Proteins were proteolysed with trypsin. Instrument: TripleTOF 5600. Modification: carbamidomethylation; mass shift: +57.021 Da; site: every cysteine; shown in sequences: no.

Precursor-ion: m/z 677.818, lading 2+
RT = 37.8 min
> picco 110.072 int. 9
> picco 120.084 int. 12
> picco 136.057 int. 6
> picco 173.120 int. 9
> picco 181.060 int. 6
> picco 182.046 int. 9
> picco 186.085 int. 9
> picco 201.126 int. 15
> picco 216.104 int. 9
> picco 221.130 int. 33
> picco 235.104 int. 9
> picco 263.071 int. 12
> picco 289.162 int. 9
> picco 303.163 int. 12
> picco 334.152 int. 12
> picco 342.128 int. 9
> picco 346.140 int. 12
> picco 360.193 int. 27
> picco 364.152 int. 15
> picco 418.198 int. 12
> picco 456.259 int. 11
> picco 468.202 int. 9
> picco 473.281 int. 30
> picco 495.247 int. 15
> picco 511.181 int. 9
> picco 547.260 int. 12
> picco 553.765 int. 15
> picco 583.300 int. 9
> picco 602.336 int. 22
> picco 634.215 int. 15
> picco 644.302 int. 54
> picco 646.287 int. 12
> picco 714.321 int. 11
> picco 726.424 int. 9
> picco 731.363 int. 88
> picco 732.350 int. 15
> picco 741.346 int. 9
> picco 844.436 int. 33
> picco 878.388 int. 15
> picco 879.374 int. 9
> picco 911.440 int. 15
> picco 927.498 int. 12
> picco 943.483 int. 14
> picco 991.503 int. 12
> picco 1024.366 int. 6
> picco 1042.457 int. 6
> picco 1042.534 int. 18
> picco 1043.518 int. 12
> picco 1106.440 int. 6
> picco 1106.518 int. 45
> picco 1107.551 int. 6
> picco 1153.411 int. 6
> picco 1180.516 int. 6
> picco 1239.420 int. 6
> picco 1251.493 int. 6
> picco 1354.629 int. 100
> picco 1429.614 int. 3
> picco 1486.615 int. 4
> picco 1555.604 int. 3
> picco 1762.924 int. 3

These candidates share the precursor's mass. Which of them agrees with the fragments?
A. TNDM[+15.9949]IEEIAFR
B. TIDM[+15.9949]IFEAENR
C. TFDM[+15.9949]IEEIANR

It is C, TFDM[+15.9949]IEEIANR.

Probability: 99%
Peak labels: 221.130 = a2, 289.162 = y2, 346.140 = b3-H2O, 360.193 = y3, 364.152 = b3, 456.259 = y4-NH3, 473.281 = y4, 511.181 = b4, 553.765 = y9++, 602.336 = y5, 731.363 = y6, 844.436 = y7, 991.503 = y8, 1106.518 = y9, 1180.516 = b10, 1354.629 = precursor